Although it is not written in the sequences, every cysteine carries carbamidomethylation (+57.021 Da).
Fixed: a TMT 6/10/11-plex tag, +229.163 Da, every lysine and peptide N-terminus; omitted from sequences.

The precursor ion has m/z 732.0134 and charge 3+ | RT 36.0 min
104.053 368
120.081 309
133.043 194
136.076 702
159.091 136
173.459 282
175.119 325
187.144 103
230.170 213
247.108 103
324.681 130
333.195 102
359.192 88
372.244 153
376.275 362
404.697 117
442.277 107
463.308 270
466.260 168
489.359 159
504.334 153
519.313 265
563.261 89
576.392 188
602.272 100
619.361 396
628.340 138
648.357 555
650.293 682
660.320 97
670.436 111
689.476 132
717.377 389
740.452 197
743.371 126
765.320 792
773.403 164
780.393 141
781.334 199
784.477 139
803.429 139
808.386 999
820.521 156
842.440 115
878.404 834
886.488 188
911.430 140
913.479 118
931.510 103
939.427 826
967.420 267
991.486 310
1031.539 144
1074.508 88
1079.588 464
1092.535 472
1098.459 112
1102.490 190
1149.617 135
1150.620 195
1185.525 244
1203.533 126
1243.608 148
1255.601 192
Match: AAFECMYTLLDSCLDR
Assignment confidence: 99%
Chemical formula: C91[13C]4H149N22[15N]O30S3
Calculated mass: 2193.0107 Da
Bonds covered: 12 of 15
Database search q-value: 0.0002
Protein: Cullin-associated NEDD8-dissociated protein 1 (CAND1, Q86VP6)
Residues: 1084-1099
Precursor neutral mass: 2193.018 Da
Annotated peaks: 104.053 -> imm M, 120.081 -> imm F, 133.043 -> imm C(cam), 136.076 -> imm Y, 175.119 -> y1, 230.170 -> cleaved tag, 372.244 -> b2, 519.313 -> b3, 563.261 -> y4, 648.357 -> b4, 650.293 -> y5, 765.320 -> y6, 780.393 -> a5, 808.386 -> b5, 878.404 -> y7, 911.430 -> a6, 939.427 -> b6, 991.486 -> y8, 1092.535 -> y9, 1102.490 -> b7, 1185.525 -> b8-H2O, 1203.533 -> b8, 1255.601 -> y10

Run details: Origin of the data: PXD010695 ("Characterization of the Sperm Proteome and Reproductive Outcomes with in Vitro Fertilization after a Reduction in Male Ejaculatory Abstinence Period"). Origin (species): Homo sapiens. Recorded for this sample: material: sperm from semen; clinical group: normal. Cleaved with trypsin. Spectra from Orbitrap Fusion, fragmentation method HCD.